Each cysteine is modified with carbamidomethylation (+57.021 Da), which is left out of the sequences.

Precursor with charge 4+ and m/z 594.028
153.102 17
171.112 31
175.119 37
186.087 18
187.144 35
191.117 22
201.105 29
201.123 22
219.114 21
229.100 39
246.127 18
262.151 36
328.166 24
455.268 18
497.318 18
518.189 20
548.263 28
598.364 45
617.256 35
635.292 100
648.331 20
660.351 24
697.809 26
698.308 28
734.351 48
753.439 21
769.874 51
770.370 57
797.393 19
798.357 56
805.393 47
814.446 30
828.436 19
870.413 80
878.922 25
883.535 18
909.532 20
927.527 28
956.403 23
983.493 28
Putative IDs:
1. SSDPMVFAAGDCAHLTDTPRPK - high
Modifications: only the fixed ones
Explained intensity: 41%
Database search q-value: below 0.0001
Species: Ruegeria pomeroyi
Precursor neutral mass: 2372.083 Da
Stretches of unproven order: S1-M5, G10-D11, C12-H14, T16-D17, P19-K22
Fragment ions: y16-NH3++ 870.413; y14++ M+1 770.370; y14++ 769.874; y13++ 734.351; y15++ 805.393; y5 598.364; b6 617.256; y7 814.446; y8 927.527; y16++ 878.922; int. PMV 328.166; y11++ 648.331; b5 518.189; y4 497.318

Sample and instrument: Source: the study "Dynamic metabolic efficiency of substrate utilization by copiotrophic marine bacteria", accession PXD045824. The study covers Alteromonas macleodii and Ruegeria pomeroyi DSS-3. Proteins were proteolysed with trypsin. Run on Orbitrap Fusion.